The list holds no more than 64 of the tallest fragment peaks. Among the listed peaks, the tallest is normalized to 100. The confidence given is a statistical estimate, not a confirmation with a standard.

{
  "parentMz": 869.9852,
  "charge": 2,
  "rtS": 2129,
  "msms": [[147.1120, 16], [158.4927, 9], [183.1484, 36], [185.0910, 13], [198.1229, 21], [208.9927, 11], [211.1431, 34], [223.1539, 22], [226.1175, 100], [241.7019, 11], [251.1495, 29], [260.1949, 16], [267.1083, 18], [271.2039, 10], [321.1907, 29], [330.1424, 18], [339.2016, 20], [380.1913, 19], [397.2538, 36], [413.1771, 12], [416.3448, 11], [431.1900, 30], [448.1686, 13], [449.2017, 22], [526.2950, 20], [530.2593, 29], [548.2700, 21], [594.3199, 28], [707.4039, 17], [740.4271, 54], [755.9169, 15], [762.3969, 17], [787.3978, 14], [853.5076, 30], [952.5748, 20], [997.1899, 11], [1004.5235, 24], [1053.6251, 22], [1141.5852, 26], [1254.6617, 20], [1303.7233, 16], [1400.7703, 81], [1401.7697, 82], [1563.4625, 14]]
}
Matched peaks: 147.1120 y1 +K; 260.1949 y2 +L; 397.2538 y3 +H; 526.2950 y4 +E; 740.4271 y6 +TL; 853.5076 y7 +I; 952.5748 y8 +V; 1053.6251 y9 +T; 1303.7233 y11 +SY; 1400.7703 y12 +P; 211.1431 b2 +LP; 339.2016 b3 +Q; 787.3978 b7; 755.9169 y13-H2O^2+; 321.1907 b3-H2O; 183.1484 a2; 185.0910 PS internal; 198.1229 PQ-CO internal; 223.1539 HL-CO internal; 226.1175 PQ internal; 251.1495 HL internal; 267.1083 EH internal; 380.1913 LEH internal; 449.2017 PSYT internal; 548.2700 PSYTV internal; 1401.7697 y12 iso1
What it could be:
* LPQPSYTVITLEHLK	almost certain, 99%
PTMs: none
Calculated monoisotopic mass: 1737.9665 Da
Bonds covered: 11 of 14
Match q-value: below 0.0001
Organism: Flavobacterium johnsoniae
Residues whose order the peaks leave open: L1-P2, S5-Y6, T10-L11

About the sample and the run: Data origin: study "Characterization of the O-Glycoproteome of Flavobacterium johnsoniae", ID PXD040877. Organism: Flavobacterium johnsoniae UW101. Conditions of this sample: strain: UW101; material: soluble fraction; extract: SDS-PAGE gel bands, trypsin digest. The protein sample was treated with trypsin for digestion. Acquired on Orbitrap Fusion Lumos.